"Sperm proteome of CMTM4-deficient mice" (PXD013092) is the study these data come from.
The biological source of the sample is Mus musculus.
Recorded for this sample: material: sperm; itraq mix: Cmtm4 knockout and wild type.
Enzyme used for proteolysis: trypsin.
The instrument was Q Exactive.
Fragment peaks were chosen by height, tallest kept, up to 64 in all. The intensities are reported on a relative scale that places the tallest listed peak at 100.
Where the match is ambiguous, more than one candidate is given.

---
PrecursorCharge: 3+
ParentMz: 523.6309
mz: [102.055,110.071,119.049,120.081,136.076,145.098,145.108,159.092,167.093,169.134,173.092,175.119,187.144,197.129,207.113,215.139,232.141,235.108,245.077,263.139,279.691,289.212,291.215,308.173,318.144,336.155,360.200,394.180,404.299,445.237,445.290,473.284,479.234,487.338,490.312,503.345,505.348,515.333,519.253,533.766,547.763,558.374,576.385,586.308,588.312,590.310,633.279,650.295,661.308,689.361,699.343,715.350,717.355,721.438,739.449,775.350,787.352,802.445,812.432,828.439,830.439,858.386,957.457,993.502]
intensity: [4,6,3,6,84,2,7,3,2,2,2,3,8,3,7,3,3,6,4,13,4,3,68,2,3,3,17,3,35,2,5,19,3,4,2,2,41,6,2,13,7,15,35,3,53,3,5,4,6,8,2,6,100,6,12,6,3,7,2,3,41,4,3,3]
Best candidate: [iTRAQ4plex]-SQIDELYATIK[iTRAQ4plex], confident
PTMs: an iTRAQ 4-plex tag on the N-terminus and an iTRAQ 4-plex tag on K11
Intensity explained: 83%
Bonds covered: 10 of 10
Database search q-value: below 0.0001
Organism: Mus musculus
Measured neutral mass: 1567.871 Da
Order not fixed by the main ion series: none
What each peak is: 291.215 -> y1, 404.299 -> y2, 505.348 -> y3, 576.385 -> y4, 739.449 -> y5, 232.141 -> b1, 360.200 -> b2, 473.284 -> b3, 588.312 -> b4, 717.355 -> b5, 830.439 -> b6, 993.502 -> b7, 487.338 -> y3-H2O, 558.374 -> y4-H2O, 279.691 -> y4-H2O 2+, 721.438 -> y5-H2O, 699.343 -> b5-H2O, 812.432 -> b6-H2O, 445.290 -> a3, 689.361 -> a5, 802.445 -> a6, 145.098 -> internal-AT-CO, 173.092 -> internal-AT, 187.144 -> internal-TI-CO, 197.129 -> internal-TI-H2O, 207.113 -> internal-YA-CO, 215.139 -> internal-TI, 235.108 -> internal-YA, 245.077 -> internal-DE, 318.144 -> internal-YAT-H2O, 336.155 -> internal-YAT, 102.055 -> E immonium, 136.076 -> Y immonium, 145.108 -> cleaved tag